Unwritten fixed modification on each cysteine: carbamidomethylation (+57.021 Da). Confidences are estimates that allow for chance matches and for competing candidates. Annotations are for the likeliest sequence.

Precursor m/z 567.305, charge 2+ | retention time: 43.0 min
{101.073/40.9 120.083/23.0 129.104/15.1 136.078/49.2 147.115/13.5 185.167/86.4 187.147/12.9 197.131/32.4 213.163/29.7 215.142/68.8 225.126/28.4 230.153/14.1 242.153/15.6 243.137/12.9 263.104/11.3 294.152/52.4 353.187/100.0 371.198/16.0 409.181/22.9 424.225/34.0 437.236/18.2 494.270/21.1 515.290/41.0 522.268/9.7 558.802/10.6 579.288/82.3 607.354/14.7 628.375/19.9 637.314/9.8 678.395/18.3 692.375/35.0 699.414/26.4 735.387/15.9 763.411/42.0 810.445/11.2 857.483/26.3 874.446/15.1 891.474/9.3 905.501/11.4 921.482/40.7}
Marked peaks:
* 147.12 = y1 +K
* 294.15 = y2 +M(ox)
* 409.18 = y3 +D
* 522.27 = y4 +L
* 579.29 = y5 +G
* 692.38 = y6 +L
* 763.41 = y7 +A
* 891.47 = y8 +Q
* 243.14 = b2 +EL
* 371.20 = b3 +Q
* 129.10 = y1-H2O
* 230.15 = y2-CH4SO
* 515.29 = y5-CH4SO
* 628.38 = y6-CH4SO
* 699.41 = y7-CH4SO
* 874.45 = y8-NH3
* 437.24 = y8-H2O(2+)
* 494.27 = y9-NH3(2+)
* 225.13 = b2-H2O
* 353.19 = b3-H2O
* 424.23 = b4-H2O
* 215.14 = a2
* 242.15 = int(LQ)
* 101.07 = imm(Q)
Possible peptides:
  ELQALGLDM(ox)K [confident]
PTMs: oxidation on M9
Chemical formula: C48H84N12O17S
Explained intensity: 65%
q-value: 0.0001
Stretches of unproven order: E1-L2

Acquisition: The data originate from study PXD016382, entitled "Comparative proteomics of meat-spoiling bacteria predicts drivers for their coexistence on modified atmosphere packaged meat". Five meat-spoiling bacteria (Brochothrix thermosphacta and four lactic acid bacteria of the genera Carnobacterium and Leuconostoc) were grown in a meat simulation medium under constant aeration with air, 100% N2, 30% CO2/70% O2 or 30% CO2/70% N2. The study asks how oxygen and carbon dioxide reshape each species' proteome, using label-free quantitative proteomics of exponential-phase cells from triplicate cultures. The sample: material: bacterial cells; medium: meat simulation medium; time: exponential growth phase. Proteins were subjected to digestion with trypsin. MS2 spectra: HCD, acquired on Q Exactive HF-X.